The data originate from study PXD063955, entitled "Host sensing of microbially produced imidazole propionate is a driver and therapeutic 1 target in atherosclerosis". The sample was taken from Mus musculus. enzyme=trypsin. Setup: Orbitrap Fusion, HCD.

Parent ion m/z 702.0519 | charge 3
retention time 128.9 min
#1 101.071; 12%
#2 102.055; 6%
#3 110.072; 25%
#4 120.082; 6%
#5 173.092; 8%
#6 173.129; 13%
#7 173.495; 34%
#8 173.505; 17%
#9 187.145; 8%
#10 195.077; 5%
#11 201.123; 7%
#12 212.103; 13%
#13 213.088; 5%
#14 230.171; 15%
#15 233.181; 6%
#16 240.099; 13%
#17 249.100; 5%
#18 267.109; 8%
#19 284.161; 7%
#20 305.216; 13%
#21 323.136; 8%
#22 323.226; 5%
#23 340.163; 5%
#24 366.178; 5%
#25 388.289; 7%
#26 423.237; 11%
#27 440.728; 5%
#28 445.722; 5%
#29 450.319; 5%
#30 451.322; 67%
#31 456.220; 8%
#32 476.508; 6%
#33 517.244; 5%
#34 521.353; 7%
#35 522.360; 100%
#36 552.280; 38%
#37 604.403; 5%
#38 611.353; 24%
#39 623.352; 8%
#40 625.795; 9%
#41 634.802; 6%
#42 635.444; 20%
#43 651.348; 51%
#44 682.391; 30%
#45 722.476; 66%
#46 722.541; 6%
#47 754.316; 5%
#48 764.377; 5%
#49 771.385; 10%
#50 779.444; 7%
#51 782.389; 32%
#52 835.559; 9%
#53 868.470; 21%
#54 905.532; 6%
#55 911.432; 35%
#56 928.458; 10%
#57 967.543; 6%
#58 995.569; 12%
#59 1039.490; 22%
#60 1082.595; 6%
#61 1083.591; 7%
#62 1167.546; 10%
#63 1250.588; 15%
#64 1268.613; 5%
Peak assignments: y1 = 451.322; y2 = 611.353; y3 = 682.391; y4 = 779.444; b3 = 604.403; b6 = 905.532; immonium E = 102.055; intact tag = 305.216
Best hit: [+304.2071]-SIVTAEVSSM[+15.9949]PAC[+57.0215]K[+304.2071]
Match probability: 90%
Next best: none
Mods: a TMTpro tag on the N-terminus, oxidation on M10, carbamidomethylation on C13 and a TMTpro tag on K14; Chemical formula: C77[13C]14H156N18[15N]4O29S2; Monoisotopic mass: 2103.1201 Da; Precursor error: +6.5 ppm; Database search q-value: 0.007; Species: Mus musculus; Neutral mass: 2103.134 Da; Order not fixed by the main ion series: S1-V3, T4-E6, V7-M10